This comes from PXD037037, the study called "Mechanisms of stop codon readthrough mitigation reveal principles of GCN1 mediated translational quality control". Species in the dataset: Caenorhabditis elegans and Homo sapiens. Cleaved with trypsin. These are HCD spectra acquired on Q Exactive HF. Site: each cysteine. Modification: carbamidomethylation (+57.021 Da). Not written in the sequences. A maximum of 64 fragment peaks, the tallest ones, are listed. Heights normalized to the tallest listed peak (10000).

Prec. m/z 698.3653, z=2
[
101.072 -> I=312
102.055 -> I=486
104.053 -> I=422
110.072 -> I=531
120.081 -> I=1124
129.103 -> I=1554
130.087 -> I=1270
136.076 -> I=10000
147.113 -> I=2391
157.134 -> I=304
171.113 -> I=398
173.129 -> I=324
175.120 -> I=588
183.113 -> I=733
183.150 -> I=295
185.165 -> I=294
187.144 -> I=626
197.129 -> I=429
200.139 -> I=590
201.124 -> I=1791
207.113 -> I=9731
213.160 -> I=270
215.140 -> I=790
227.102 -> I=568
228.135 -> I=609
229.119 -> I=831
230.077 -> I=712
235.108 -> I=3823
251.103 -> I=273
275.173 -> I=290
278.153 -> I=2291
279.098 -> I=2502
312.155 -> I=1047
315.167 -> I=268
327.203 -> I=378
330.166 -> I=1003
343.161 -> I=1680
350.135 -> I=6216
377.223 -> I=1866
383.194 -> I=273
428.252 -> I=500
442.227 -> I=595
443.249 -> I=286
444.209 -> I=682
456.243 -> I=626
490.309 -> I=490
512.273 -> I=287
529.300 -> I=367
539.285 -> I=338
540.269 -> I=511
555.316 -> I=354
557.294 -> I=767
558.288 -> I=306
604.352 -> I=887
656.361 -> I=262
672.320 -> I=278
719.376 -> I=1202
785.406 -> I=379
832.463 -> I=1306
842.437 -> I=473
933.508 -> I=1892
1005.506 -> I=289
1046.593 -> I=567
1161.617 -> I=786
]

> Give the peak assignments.
147.113 = y1 +K; 278.153 = y2 +M; 377.223 = y3 +V; 490.309 = y4 +I; 604.352 = y5 +N; 719.376 = y6 +D; 832.463 = y7 +L; 933.508 = y8 +T; 1046.593 = y9 +L; 1161.617 = y10 +D; 235.108 = b2 +AY; 350.135 = b3 +D; 129.103 = y1-H2O; 130.087 = y1-NH3; 207.113 = a2; 185.165 = int IV-CO; 187.144 = int LT-CO; 197.129 = int LT-H2O; 200.139 = int NI-CO; 201.124 = int DL-CO; 213.160 = int IV; 215.140 = int LT; 228.135 = int NI; 229.119 = int DL; 230.077 = int DN; 251.103 = int YD-CO; 279.098 = int YD; 312.155 = int DLT-H2O; 327.203 = int NIV; 330.166 = int DLT; 343.161 = int LDN; 442.227 = int DNIV; 443.249 = int DLTL; 444.209 = int TLDN; 456.243 = int LDNI; 104.053 = immonium M; 136.076 = immonium Y

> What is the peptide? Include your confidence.
AYDLTLDNIVMK
Conf.: 99%

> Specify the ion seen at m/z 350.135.
The ion b3 gives the peak at m/z 350.135; it corresponds to the first 3 residues (AYD), charge 1+.